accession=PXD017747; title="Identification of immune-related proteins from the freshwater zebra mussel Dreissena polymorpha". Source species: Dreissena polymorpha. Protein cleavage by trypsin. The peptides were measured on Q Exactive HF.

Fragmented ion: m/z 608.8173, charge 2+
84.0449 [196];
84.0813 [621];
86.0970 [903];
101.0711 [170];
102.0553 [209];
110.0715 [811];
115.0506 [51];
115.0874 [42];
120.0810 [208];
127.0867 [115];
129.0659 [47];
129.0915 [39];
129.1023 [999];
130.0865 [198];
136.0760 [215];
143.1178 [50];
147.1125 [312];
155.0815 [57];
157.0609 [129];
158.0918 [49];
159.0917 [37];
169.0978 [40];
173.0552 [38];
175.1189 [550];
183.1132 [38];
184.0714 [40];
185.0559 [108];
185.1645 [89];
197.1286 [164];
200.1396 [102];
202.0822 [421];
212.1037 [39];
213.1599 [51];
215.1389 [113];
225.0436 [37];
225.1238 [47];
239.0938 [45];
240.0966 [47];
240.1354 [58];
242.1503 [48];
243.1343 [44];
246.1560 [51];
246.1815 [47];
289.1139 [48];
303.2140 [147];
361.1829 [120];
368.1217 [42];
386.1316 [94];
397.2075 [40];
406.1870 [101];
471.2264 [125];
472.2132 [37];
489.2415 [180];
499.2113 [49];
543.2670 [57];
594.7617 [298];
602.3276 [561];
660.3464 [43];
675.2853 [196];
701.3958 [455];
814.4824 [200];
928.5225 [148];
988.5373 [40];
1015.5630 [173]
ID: SNSNLVLQADR
How sure: 99%
Mods: none
Calculated monoisotopic mass: 1215.6208 Da
Precursor error: -0.6 ppm
Matched intensity: 43%
Bond coverage: 8 of 10
Protein: U5 small nuclear ribonucleoprotein 200 kDa helicase (DPMN_166285, A0A9D4EYC9)
Residues: 15-25
Species: Dreissena polymorpha
Observed mass: 1215.620 Da
Ions assigned:
84.0449 [196] immonium Q-NH3;
84.0813 [621] unknown;
86.0970 [903] immonium L/I;
101.0711 [170] immonium Q;
102.0553 [209] unknown;
110.0715 [811] unknown;
115.0506 [51] unknown;
115.0874 [42] unknown;
120.0810 [208] unknown;
127.0867 [115] unknown;
129.0659 [47] unknown;
129.0915 [39] unknown;
129.1023 [999] unknown;
130.0865 [198] unknown;
136.0760 [215] unknown;
143.1178 [50] unknown;
147.1125 [312] unknown;
155.0815 [57] unknown;
157.0609 [129] unknown;
158.0918 [49] y1-NH3;
159.0917 [37] unknown;
169.0978 [40] unknown;
173.0552 [38] unknown;
175.1189 [550] y1;
183.1132 [38] unknown;
184.0714 [40] b2-H2O;
185.0559 [108] b2-NH3;
185.1645 [89] unknown;
197.1286 [164] unknown;
200.1396 [102] unknown;
202.0822 [421] b2;
212.1037 [39] unknown;
213.1599 [51] unknown;
215.1389 [113] unknown;
225.0436 [37] unknown;
225.1238 [47] unknown;
239.0938 [45] unknown;
240.0966 [47] unknown;
240.1354 [58] unknown;
242.1503 [48] unknown;
243.1343 [44] unknown;
246.1560 [51] unknown;
246.1815 [47] unknown;
289.1139 [48] b3;
303.2140 [147] unknown;
361.1829 [120] y3;
368.1217 [42] unknown;
386.1316 [94] b4-NH3;
397.2075 [40] unknown;
406.1870 [101] unknown;
471.2264 [125] y4-H2O;
472.2132 [37] y4-NH3;
489.2415 [180] y4;
499.2113 [49] b5-NH3;
543.2670 [57] unknown;
594.7617 [298] unknown;
602.3276 [561] y5;
660.3464 [43] unknown;
675.2853 [196] unknown;
701.3958 [455] y6;
814.4824 [200] y7;
928.5225 [148] y8;
988.5373 [40] unknown;
1015.5630 [173] y9